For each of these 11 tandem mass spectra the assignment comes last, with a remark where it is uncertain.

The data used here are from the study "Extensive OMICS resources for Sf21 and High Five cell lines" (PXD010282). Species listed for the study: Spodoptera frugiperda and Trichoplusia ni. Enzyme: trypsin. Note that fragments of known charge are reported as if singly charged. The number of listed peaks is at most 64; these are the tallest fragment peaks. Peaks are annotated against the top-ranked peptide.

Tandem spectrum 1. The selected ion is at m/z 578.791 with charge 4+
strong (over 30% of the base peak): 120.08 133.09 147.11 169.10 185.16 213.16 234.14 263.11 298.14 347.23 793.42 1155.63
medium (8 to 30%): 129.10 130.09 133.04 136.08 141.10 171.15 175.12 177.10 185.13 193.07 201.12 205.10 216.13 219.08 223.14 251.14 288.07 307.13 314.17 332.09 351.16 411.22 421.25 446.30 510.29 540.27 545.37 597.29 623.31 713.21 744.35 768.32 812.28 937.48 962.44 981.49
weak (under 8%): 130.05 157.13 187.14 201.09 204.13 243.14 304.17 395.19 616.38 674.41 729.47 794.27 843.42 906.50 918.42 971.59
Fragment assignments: 120.08 = imm(F) | 129.10 = y1-H2O | 130.09 = y1-NH3 | 133.04 = imm(C(cam)) | 147.11 = y1 | 185.16 = a2 | 213.16 = b2 | 216.13 = y2-H2O | 234.14 = y2 | 298.14 = int(PAE) | 304.17 = int(GFV) | 314.17 = int(AEL) | 347.23 = y3 | 411.22 = int(LPAE) | 446.30 = y4 | 510.29 = b5 | 545.37 = y5 | 674.41 = y6
Best hit: VLPAELEGFVVC(cam)GDGAEVVLSK with an aluminium ion in place of three protons (+23.958 Da) (unlocalised)
Confidence: 40%
Also possible: other (60%)

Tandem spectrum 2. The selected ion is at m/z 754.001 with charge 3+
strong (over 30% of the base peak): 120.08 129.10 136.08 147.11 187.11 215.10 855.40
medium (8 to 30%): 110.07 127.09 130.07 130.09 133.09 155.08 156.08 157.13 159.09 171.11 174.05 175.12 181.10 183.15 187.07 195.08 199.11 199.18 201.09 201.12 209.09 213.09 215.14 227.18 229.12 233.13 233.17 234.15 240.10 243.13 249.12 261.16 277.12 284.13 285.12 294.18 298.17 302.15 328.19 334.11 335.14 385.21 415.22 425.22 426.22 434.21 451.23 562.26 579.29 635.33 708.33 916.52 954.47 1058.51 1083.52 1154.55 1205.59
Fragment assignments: 120.08 = imm(F) | 129.10 = y1-H2O | 130.09 = y1-NH3 | 147.11 = y1 | 159.09 = imm(W) | 171.11 = int(LG) | 187.07 = int(GE) | 187.11 = a2 | 201.09 = int(AE) | 201.12 = int(EV-CO) | 215.10 = b2 | 229.12 = int(EV) | 249.12 = int(FE-CO) | 261.16 = y2 | 277.12 = int(FE) | 328.19 = b3 | 334.11 = int(GEM(ox)) | 385.21 = b4 | 434.21 = y3-NH3 | 451.23 = y3 | 562.26 = y4-NH3 | 579.29 = y4 | 708.33 = y5 | 855.40 = y6 | 954.47 = y7 | 1083.52 = y8 | 1154.55 = y9
Best hit: DVLGMEQGEM(ox)AEVFEQW(kyn)NK
Confidence: 55%
Also possible: DVLGM(ox)EQGEMAEVFEQW(kyn)NK (35%)
The doubt is over which residue is modified.

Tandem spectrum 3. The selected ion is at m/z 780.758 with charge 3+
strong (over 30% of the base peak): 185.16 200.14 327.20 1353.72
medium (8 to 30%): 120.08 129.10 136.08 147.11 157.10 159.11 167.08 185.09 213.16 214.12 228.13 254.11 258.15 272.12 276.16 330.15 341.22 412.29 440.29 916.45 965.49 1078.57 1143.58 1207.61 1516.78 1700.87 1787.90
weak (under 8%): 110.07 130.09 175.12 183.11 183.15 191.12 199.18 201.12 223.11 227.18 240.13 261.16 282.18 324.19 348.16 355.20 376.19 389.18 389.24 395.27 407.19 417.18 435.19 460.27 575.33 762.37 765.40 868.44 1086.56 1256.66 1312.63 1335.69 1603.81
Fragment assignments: 110.07 = imm(H) | 129.10 = y1-H2O | 130.09 = y1-NH3 | 136.08 = imm(Y) | 147.11 = y1 | 157.10 = int(SP-CO) | 167.08 = int(SP-H2O) | 183.11 = int(IS-H2O) | 185.09 = int(SP) | 185.16 = a2 | 199.18 = int(LI-CO) | 200.14 = int(NL-CO) | 201.12 = int(IS) | 213.16 = b2 | 214.12 = int(VN) | 227.18 = int(LI) | 228.13 = int(NL) | 254.11 = int(SPS-H2O) | 258.15 = y2-H2O | 272.12 = int(SPS) | 276.16 = y2 | 327.20 = b3 | 330.15 = int(PSY-H2O) | 341.22 = int(NLI) | 348.16 = int(PSY) | 389.24 = y3 | 412.29 = a4 | 435.19 = int(SPSY) | 440.29 = b4 | 460.27 = y4 | 575.33 = int(PLGGLH) | 762.37 = y6-NH3 | 916.45 = y7 | 1086.56 = y9 | 1143.58 = y10 | 1256.66 = y11 | 1335.69 = y12-H2O | 1353.72 = y12 | 1516.78 = y13 | 1603.81 = y14 | 1700.87 = y15 | 1787.90 = y16
Best hit: LVNLISPSYPLGGLHW(kyn)EAIEK
Confidence: 85%
Also possible: other (15%)
Molecular formula: C109H170N26O31
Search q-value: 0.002

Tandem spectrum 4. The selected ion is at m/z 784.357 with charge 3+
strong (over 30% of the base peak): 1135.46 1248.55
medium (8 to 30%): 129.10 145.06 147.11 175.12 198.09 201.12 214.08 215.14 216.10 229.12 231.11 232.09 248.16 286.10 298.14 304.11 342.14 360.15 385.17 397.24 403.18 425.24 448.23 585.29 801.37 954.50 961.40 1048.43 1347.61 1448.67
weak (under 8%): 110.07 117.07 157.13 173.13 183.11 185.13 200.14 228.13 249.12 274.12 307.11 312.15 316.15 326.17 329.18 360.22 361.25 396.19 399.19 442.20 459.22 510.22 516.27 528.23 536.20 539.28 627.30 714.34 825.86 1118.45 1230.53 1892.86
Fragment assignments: 110.07 = imm(H) | 117.07 = a2 | 145.06 = b2 | 173.13 = int(LS-CO) | 175.12 = y1 | 183.11 = int(LS-H2O) | 198.09 = int(SQ-H2O) | 200.14 = int(QV-CO) | 201.12 = int(LS) | 214.08 = b3-H2O | 216.10 = int(SQ) | 228.13 = int(QV) | 229.12 = int(VE) | 232.09 = b3 | 274.12 = int(C(cam)I) | 286.10 = int(SDT-H2O) | 298.14 = int(LSD-H2O) | 304.11 = int(SDT) | 316.15 = int(LSD) | 342.14 = b4-H2O | 360.15 = b4 | 403.18 = int(SDTV) | 442.20 = b5-NH3 | 448.23 = y3 | 459.22 = b5 | 585.29 = y4 | 714.34 = y5 | 801.37 = y6 | 825.86 = y14++ | 961.40 = y7 | 1048.43 = y8 | 1135.46 = y9 | 1230.53 = y10-H2O | 1248.55 = y10 | 1347.61 = y11 | 1448.67 = y12 | 1892.86 = y16
Best hit: SGSQVELSDTVISSC(cam)SEHC(cam)IR
Confidence: 99%
Molecular formula: C93H155N29O38S2
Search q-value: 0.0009

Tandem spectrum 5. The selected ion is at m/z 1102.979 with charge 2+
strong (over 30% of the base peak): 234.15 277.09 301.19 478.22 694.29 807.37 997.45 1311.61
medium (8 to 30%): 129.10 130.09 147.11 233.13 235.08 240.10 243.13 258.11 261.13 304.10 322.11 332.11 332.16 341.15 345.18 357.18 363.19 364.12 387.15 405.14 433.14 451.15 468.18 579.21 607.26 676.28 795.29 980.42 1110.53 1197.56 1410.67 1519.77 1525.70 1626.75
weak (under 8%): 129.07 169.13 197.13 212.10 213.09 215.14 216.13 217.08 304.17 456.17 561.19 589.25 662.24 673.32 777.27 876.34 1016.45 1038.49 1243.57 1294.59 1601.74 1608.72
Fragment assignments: 129.10 = y1-H2O | 130.09 = y1-NH3 | 147.11 = y1 | 216.13 = y2-H2O | 217.08 = int(TD) | 234.15 = y2 | 235.08 = int(SM(ox)) | 258.11 = b3-CH4SO | 277.09 = int(M(ox)E) | 304.10 = b3-H2O | 304.17 = int(LW(kyn)) | 322.11 = b3 | 332.11 = int(SED) | 345.18 = y3-H2O | 363.19 = y3 | 364.12 = int(SM(ox)E) | 387.15 = b4-CH4SO | 405.14 = int(M(ox)EQ) | 433.14 = b4-H2O | 451.15 = b4 | 478.22 = y4 | 561.19 = b5-H2O | 579.21 = b5 | 589.25 = y5-H2O | 607.26 = y5 | 662.24 = b6-H2O | 676.28 = y6-H2O | 694.29 = y6 | 777.27 = b7-H2O | 807.37 = y7 | 876.34 = b8-H2O | 980.42 = y8-NH3 | 997.45 = y8 | 1110.53 = y9 | 1197.56 = y10 | 1294.59 = y11-NH3 | 1311.61 = y11 | 1410.67 = y12 | 1525.70 = y13 | 1626.75 = y14
Best hit: SSM(ox)EQTDVNSLW(kyn)LSEDESK
Confidence: 90%
Molecular formula: C89H141N23O40S
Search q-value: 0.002

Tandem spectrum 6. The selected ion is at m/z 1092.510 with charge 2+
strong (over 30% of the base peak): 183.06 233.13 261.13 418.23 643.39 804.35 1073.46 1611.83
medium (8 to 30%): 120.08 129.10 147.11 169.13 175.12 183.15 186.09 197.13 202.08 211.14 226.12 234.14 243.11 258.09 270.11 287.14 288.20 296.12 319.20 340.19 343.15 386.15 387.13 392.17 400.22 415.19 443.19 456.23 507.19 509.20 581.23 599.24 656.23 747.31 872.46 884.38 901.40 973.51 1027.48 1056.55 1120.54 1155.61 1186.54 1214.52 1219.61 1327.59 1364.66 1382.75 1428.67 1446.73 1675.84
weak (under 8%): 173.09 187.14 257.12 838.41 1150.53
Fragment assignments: 120.08 = imm(F) | 129.10 = y1-H2O | 147.11 = y1 | 173.09 = b2 | 270.11 = b3-NH3 | 287.14 = b3 | 319.20 = y3 | 415.19 = b5 | 599.24 = y10-NH3++ | 1150.53 = y10-CH4SO | 1214.52 = y10 | 1327.59 = y11 | 1364.66 = y12-CH4SO | 1428.67 = y12
Best hit: TANAGPLETIM(ox)EDEEFVTAK via the M+2 peak
Confidence: 65%
Also possible: TAN(deam)AGPLETIM(ox)EDEEFVTAK via the M+1 peak (10%); other (25%)
The 1 Da shift has two readings: isotope or deamidation.

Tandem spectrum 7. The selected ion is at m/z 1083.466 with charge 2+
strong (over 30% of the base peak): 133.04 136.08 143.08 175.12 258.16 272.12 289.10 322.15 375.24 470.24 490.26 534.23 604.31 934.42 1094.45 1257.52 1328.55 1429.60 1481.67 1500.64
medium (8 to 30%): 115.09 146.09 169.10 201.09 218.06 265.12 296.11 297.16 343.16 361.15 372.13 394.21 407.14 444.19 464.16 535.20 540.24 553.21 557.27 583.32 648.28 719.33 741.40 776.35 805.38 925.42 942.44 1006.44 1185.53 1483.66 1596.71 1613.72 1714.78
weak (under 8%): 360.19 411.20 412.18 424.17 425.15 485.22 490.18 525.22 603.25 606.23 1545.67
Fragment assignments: 133.04 = imm(C(cam)) | 136.08 = imm(Y) | 175.12 = y1 | 218.06 = int(GC(cam)) | 265.12 = int(YT) | 289.10 = b3 | 375.24 = y3 | 407.14 = int(C(cam)YT-H2O) | 425.15 = int(C(cam)YT) | 490.26 = y4 | 525.22 = a5 | 535.20 = b5-H2O | 553.21 = b5 | 604.31 = y5 | 648.28 = b6-H2O | 719.33 = y6 | 776.35 = y7 | 934.42 = y9 | 1094.45 = y10 | 1257.52 = y11 | 1328.55 = y12 | 1429.60 = y13 | 1500.64 = y14 | 1613.72 = y15 | 1714.78 = y16
Best hit: AGC(cam)YTIATAYC(cam)GTGN(deam)NDSIR
Confidence: 95%
Molecular formula: C88H136N26O34S2
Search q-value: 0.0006
Source protein: 26S proteasome non-ATPase regulatory subunit 1 (LOC118267453, A0A2H1W0Q6)
Location: 584-603

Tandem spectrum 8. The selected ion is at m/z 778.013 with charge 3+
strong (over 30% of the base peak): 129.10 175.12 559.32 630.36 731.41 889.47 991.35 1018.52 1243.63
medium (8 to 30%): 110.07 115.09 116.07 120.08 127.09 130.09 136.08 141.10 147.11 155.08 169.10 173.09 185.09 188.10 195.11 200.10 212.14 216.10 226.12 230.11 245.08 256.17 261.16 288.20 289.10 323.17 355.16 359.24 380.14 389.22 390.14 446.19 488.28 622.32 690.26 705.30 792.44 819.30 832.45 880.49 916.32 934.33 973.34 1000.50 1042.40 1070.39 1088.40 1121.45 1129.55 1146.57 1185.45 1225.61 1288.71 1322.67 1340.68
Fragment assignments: 127.09 = int(GP-CO) | 155.08 = int(GP) | 173.09 = int(TA) | 175.12 = y1 | 195.11 = int(PP) | 226.12 = int(PQ) | 245.08 = int(DE) | 288.20 = y2 | 323.17 = int(PPQ) | 355.16 = int(PQE) | 359.24 = y3 | 446.19 = b4 | 488.28 = y4 | 559.32 = y5 | 622.32 = y12++ | 630.36 = y6 | 690.26 = b6 | 731.41 = y7 | 819.30 = b7 | 832.45 = y8 | 889.47 = y9 | 916.32 = b8-H2O | 934.33 = b8 | 973.34 = b9-H2O | 991.35 = b9 | 1000.50 = y10-H2O | 1018.52 = y10 | 1070.39 = b10-H2O | 1088.40 = b10 | 1129.55 = y11-NH3 | 1146.57 = y11 | 1185.45 = b11 | 1225.61 = y12-H2O | 1243.63 = y12 | 1322.67 = y13-H2O | 1340.68 = y13
Best hit: KSDDEDEDGPPQEGTTAAEAIR via the M+1 peak
Confidence: 90%
Also possible: KSDDEDDEGPPQEGTTAAEAIR via the M+1 peak (10%)
Another sequence also explains some of the peaks.
Molecular formula: C93H147N27O43
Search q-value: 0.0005
Source protein: SFRICE_004902 (SFRICE_004902, A0A2H1V518)
Location: 970-991

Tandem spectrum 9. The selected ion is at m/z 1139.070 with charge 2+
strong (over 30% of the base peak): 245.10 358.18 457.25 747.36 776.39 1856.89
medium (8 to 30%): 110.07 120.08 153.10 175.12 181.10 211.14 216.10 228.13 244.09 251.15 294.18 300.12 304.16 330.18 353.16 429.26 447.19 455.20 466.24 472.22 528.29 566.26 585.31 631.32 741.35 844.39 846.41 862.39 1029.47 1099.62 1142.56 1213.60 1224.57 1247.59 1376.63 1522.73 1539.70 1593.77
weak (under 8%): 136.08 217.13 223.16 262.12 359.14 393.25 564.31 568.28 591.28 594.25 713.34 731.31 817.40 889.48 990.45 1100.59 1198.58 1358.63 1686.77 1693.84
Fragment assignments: 110.07 = imm(H) | 120.08 = imm(F) | 136.08 = imm(Y) | 228.13 = b2 | 353.16 = int(SQH) | 358.18 = int(PM(ox)I) | 359.14 = int(NPM(ox)) | 455.20 = b4-NH3 | 457.25 = int(PM(ox)IV) | 466.24 = int(SQHI) | 472.22 = b4 | 528.29 = int(PM(ox)IVA) | 568.28 = b5-NH3 | 585.31 = b5 | 631.32 = y5 | 846.41 = y7 | 1224.57 = y10 | 1522.73 = y13 | 1593.77 = y14
Best hit: LNPM(ox)IVAGQINTYSQHISQF
Confidence: 90%
Molecular formula: C101H157N27O31S
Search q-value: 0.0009

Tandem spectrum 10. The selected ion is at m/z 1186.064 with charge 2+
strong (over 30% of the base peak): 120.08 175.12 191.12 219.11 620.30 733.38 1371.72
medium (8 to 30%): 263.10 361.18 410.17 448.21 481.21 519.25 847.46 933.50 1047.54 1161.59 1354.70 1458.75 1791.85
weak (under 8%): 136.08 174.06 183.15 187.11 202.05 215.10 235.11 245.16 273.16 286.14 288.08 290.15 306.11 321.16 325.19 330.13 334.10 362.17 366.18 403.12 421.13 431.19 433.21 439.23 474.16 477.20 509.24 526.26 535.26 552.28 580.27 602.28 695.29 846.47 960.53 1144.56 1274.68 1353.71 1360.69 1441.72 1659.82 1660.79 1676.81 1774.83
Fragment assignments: 120.08 = imm(F) | 175.12 = y1 | 187.11 = int(DV-CO) | 191.12 = a2 | 215.10 = int(DV) | 219.11 = b2 | 235.11 = int(FD-CO) | 263.10 = int(FD) | 290.15 = y2 | 306.11 = int(W(diox)S) | 325.19 = int(PLN) | 330.13 = int(DVD) | 334.10 = int(DW(diox)) | 361.18 = y3 | 362.17 = int(FDV) | 366.18 = b3 | 403.12 = int(DW(diox)S-H2O) | 410.17 = int(FFD) | 421.13 = int(DW(diox)S) | 431.19 = y4-NH3 | 439.23 = int(PLNN) | 448.21 = y4 | 477.20 = int(FDVD) | 481.21 = b4 | 509.24 = int(FFDV) | 519.25 = y5 | 526.26 = int(PLNNS) | 552.28 = a5 | 580.27 = b5 | 602.28 = y6-H2O | 620.30 = y6 | 733.38 = y7 | 846.47 = y8 | 933.50 = y9 | 1047.54 = y10 | 1144.56 = y11-NH3 | 1161.59 = y11 | 1274.68 = y12 | 1353.71 = y13-H2O | 1354.70 = y13-NH3 | 1371.72 = y13 | 1441.72 = y14-NH3 | 1458.75 = y14 | 1774.83 = y16-NH3 | 1791.85 = y16
Best hit: AFFDVDW(diox)SPLNNSIITASADR
Confidence: 90%
Molecular formula: C105H155N27O36
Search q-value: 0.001

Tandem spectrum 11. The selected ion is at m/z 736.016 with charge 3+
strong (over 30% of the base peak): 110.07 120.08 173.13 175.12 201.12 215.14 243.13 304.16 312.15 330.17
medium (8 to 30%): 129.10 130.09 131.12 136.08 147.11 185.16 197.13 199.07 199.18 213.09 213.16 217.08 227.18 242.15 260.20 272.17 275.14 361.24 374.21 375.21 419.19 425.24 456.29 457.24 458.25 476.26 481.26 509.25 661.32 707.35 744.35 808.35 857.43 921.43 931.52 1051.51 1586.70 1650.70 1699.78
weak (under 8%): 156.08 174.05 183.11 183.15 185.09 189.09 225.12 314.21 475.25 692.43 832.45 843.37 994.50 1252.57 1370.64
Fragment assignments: 110.07 = imm(H) | 175.12 = y1 | 215.14 = a2 | 225.12 = b2-H2O | 243.13 = b2 | 304.16 = y2 | 312.15 = b3-H2O | 314.21 = int(SLL) | 330.17 = b3 | 419.19 = y3 | 425.24 = b4-H2O | 661.32 = y5 | 744.35 = y6-CH4SO | 808.35 = y6 | 857.43 = y7-CH4SO | 921.43 = y7 | 994.50 = y8-CH4SO | 1051.51 = y9-CH4SO | 1370.64 = y11-CH4SO | 1586.70 = y13-CH4SO | 1650.70 = y13 | 1699.78 = y14-CH4SO
Best hit: LESLLSETW(diox)GHLM(ox)EIDER
Confidence: 80%
Also possible: other (20%)